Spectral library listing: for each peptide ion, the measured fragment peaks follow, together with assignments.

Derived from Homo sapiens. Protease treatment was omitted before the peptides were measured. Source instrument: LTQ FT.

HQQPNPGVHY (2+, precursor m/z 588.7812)
```text
[1177.560,999]
[1113.566,213]
[110.071,97] [imm H]
[1159.545,95]
[858.419,89] [b8]
[319.140,86] [y2]
[995.482,85] [b9]
[1177.346,73]
[783.379,60] [y7]
[129.102,59]
[985.478,49]
[266.125,44] [b2]
[1049.478,44]
[548.781,41]
[571.265,37]
[894.408,37] [y8-NH3]
[902.001,37]
[659.387,36]
[557.790,35]
[567.280,33]
[572.282,33] [y5]
[136.061,29]
[136.075,28] [imm Y]
[376.173,27] [b3-H2O]
[486.986,25]
[580.778,25]
[204.086,24]
[465.801,23]
[219.919,22]
[414.775,22]
[155.092,21]
[208.126,20]
[201.020,19]
[222.586,19]
[133.852,19]
[498.747,15]
```
Chance of being right: 0.99

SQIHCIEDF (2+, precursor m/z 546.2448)
```text
[761.383,999]
[926.403,776] [b8]
[110.070,768] [imm H]
[607.287,693]
[120.080,627] [imm F]
[303.145,530]
[734.381,470]
[811.375,430] [b7]
[166.086,410] [y1]
[380.192,407]
[888.443,337]
[787.424,319]
[187.108,313]
[185.165,306]
[358.196,294]
[281.113,284] [y2]
[880.413,259]
[136.076,236]
[706.383,232]
[219.148,231]
[528.260,209]
[729.432,206]
[682.333,198] [b6]
[569.246,184] [b5]
[705.390,170]
[663.334,168]
[717.354,153]
[129.102,144]
[182.081,140]
[583.928,137]
[205.118,122]
[711.306,118]
[887.438,110]
[247.144,110]
[352.197,104]
[286.137,103]
[662.329,102]
[519.760,99]
[922.525,96]
[216.097,95] [b2]
[227.102,91]
[762.780,90]
[558.138,89]
[726.448,89]
[399.206,83]
[466.238,83] [b4]
[245.075,82]
[536.802,81]
[251.149,77]
[213.159,76]
[135.035,76]
[443.748,74]
[243.133,72]
[417.229,72]
[598.227,69]
[229.155,66]
[223.107,63]
[667.971,62]
[231.097,62]
[215.138,62]
[532.387,61]
[263.101,60] [y2-H2O]
[199.107,60]
[253.117,58]
```
Chance of being right: 0.99

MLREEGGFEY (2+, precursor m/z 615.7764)
```text
[309.180,999]
[1027.584,432]
[1049.470,222] [b9]
[920.427,201] [b8]
[120.080,174] [imm F]
[1009.575,122]
[773.361,101] [b7]
[203.139,73]
[1112.673,67]
[293.113,63] [y2-H2O]
[938.537,59]
[182.081,57] [y1]
[487.248,53]
[136.075,47] [imm Y]
[597.398,45]
[1075.749,42]
[1026.580,41]
[1041.599,40]
[1021.477,38] [a9]
[1140.664,37]
[372.177,36]
[129.102,35]
[165.054,33]
[243.133,32]
[892.437,31] [a8]
[500.299,29]
[956.547,28]
[485.261,27]
[1122.663,25]
[927.515,25]
[579.383,24]
[537.374,24]
[478.778,24]
[226.155,23]
[855.500,22]
[523.766,22]
[438.308,22]
[277.118,21]
[910.502,20]
[664.623,19]
[491.291,19]
[986.416,18] [y8]
[430.330,16]
[247.108,16]
[659.322,15] [b5]
[446.719,15]
[606.765,15] [precursor-H2O(2+)]
[217.136,15] [a2]
[263.139,15]
[714.074,15]
[1072.885,15]
[448.341,14]
[599.315,14]
[389.182,14]
[968.115,14]
[308.152,14]
[987.485,14]
[745.357,13]
[185.128,13]
[857.487,13]
[902.407,13]
[183.149,12]
[525.239,12] [b9(2+)]
[598.344,12]
```
Chance of being right: 0.99

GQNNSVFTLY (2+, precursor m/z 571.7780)
```text
[182.081,999] [y1]
[1142.547,966] [precursor]
[613.383,874]
[911.509,768]
[136.075,712] [imm Y]
[165.054,560]
[120.080,560] [imm F]
[295.165,530] [y2]
[830.378,421] [b8-H2O]
[187.144,332]
[129.102,300]
[813.354,284]
[529.299,278]
[1443.503,238]
[344.196,235]
[831.369,231] [b8-NH3]
[848.389,215] [b8]
[600.271,207] [b6]
[231.113,193]
[415.692,179]
[215.139,166]
[585.388,159]
[186.087,155] [b2]
[690.898,154]
[662.114,152]
[585.619,146]
[133.086,143]
[590.537,138]
[136.062,136]
[563.332,126]
[729.329,126] [b7-H2O]
[397.182,126]
[639.803,126]
[173.128,122]
[671.920,121]
[169.061,121] [b2-NH3]
[119.049,120]
[583.246,120] [b6-NH3]
[814.340,118]
[414.172,118] [b4]
[729.402,117]
[1024.590,116]
[666.300,116]
[543.282,116] [y4]
[655.381,115]
[796.326,115]
[603.681,114]
[718.882,112]
[602.750,109]
[796.978,108]
[922.415,106]
[557.943,105]
[582.262,103] [b6-H2O]
[647.443,102]
[599.951,102]
[654.169,101]
[147.044,99]
[663.998,99]
[788.145,98]
[565.235,97]
[614.703,95]
[135.035,95]
[647.793,95]
[678.362,95]
```
Chance of being right: 0.99

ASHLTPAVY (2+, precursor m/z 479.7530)
```text
[731.403,999]
[200.139,460]
[308.089,305]
[182.081,248] [y1]
[678.354,218] [b7]
[136.075,170] [imm Y]
[747.397,164]
[697.426,164]
[165.054,156]
[740.405,154]
[461.812,153]
[510.266,150] [b5]
[777.424,138] [b8]
[219.133,113]
[632.338,108]
[854.471,93]
[132.102,87]
[827.436,81]
[129.102,80]
[120.081,78]
[492.255,73] [b5-H2O]
[185.165,68]
[228.134,64]
[296.135,61] [b3]
[660.345,57] [b7-H2O]
[409.219,55] [b4]
[809.422,53]
[233.165,50]
[405.822,48]
[793.373,47]
[349.216,46]
[183.112,43]
[193.966,42]
[682.226,42]
[155.118,39]
[563.296,38]
[607.729,37]
[521.865,37]
[771.359,36]
[243.133,36]
[600.314,35]
[200.150,35]
[201.123,35]
[618.357,34]
[339.682,32] [b7(2+)]
[242.047,32]
[553.286,31]
[281.150,31] [y2]
[461.976,30]
[173.128,30]
[519.288,29]
[723.385,28]
[513.279,27]
[417.952,25]
[361.138,25]
[470.298,25]
[346.569,24]
[227.102,24]
[193.065,23]
[362.209,22]
[213.086,22]
[328.917,21]
[251.150,21]
[201.087,20]
```
Chance of being right: 0.99

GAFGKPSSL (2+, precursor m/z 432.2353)
```text
[120.080,999] [imm F]
[735.402,961] [y7]
[588.334,908] [y6]
[403.218,661] [y4]
[129.102,211]
[604.307,204]
[531.313,140] [y5]
[693.403,133]
[132.102,119] [y1]
[186.123,102] [internal GK]
[219.133,96] [y2]
[333.192,85] [internal FGK]
[596.349,76]
[717.392,76] [y7-H2O]
[699.381,72]
[185.092,72] [internal PS]
[586.297,65]
[129.065,65] [b2]
[732.367,60] [b8]
[845.450,60]
[201.123,56] [y2-H2O]
[517.277,54]
[1013.515,54]
[191.117,53]
[272.123,51] [internal PSS]
[385.208,46] [y4-H2O]
[570.322,44] [y6-H2O]
[254.113,42] [internal PSS-H2O]
[461.216,40]
[520.286,40]
[568.285,39]
[457.240,35]
[723.043,34]
[306.165,30] [y3]
[110.071,29]
[298.678,29]
[714.355,29] [b8-H2O]
[131.081,29]
[344.014,29]
[157.097,29] [internal PS-CO]
[292.140,29]
[690.944,27]
[230.113,27]
[689.396,27]
[136.075,26]
[552.313,26]
[430.244,25] [internal FGKP]
[159.076,25]
[622.318,23]
[205.097,23] [internal FG]
[333.155,21] [b4]
[721.045,21]
[173.128,19]
[165.054,18]
[177.102,18] [internal FG-CO]
[499.264,18]
[329.207,18]
[272.176,17]
[285.181,17]
[182.081,17]
[457.301,16]
[416.037,16]
[370.209,16] [internal GKPS]
[245.046,16]
```
Chance of being right: 0.99